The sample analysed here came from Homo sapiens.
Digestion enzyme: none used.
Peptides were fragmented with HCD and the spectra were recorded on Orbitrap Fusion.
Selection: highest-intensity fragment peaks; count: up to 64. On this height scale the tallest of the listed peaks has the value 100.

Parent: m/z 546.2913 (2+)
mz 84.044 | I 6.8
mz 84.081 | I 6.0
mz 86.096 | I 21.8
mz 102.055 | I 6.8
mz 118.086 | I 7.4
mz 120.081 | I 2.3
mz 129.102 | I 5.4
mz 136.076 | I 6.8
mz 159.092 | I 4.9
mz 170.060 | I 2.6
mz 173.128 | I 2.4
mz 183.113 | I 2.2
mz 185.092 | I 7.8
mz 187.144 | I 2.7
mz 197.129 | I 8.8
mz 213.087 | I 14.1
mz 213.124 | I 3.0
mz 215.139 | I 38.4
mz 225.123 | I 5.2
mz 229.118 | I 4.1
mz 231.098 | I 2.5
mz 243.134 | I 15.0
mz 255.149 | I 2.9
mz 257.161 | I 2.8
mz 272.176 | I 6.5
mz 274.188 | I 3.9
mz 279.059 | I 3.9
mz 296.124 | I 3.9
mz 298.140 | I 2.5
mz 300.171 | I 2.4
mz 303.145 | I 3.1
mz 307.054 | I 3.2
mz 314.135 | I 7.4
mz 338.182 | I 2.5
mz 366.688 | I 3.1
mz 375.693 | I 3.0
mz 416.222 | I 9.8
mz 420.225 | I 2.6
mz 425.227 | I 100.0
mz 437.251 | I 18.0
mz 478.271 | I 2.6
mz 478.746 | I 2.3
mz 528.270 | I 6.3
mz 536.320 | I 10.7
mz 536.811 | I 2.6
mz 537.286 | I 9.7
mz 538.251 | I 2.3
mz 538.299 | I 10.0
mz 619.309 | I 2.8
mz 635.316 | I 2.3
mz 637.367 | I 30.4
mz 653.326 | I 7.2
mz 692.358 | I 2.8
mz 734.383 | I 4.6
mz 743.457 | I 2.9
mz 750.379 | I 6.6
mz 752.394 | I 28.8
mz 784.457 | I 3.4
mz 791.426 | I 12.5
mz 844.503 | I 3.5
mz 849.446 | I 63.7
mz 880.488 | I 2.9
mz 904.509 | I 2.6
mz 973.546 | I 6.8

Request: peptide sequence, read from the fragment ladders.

Neutral mass 1090.568 Da (precursor m/z 546.2913, 2+).

y series, reading in from the C-terminus, initial value water plus a proton (19.018):
y1 118.086: +99.068 = V
y2 274.188: +156.102 = R
y3 437.251: +163.063 = Y
y4 536.320: +99.069 = V
y5 637.367: +101.047 = T
y6 752.394: +115.027 = D
y7 849.446: +97.052 = P
Difference between MH+ and the last y ion: 242.13 = a mass that would fit E + L/I, or K + N

From these steps alone: (242.13 Da)PDTVYRV.

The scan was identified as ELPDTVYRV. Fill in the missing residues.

242.13 Da is EL, whose residues add up to 242.127.
The peptide's calculated mass is 1090.566 Da.

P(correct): 99%
Annotation:
  84.044 immonium E-H2O
  86.096 immonium L/I
  102.055 a1
  118.086 y1
  136.076 immonium Y
  185.092 internal PD-CO
  213.087 internal PD
  215.139 a2
  225.123 b2-H2O
  243.134 b2
  257.161 y2-NH3
  274.188 y2
  296.124 internal PDT-H2O
  314.135 internal PDT
  416.222 y7-H2O(2+)
  420.225 y3-NH3
  425.227 y7(2+)
  437.251 y3
  478.746 b8-H2O(2+)
  536.320 y4
  537.286 parent-H2O(2+)
  538.251 b5-H2O
  637.367 y5
  734.383 y6-H2O
  752.394 y6
  849.446 y7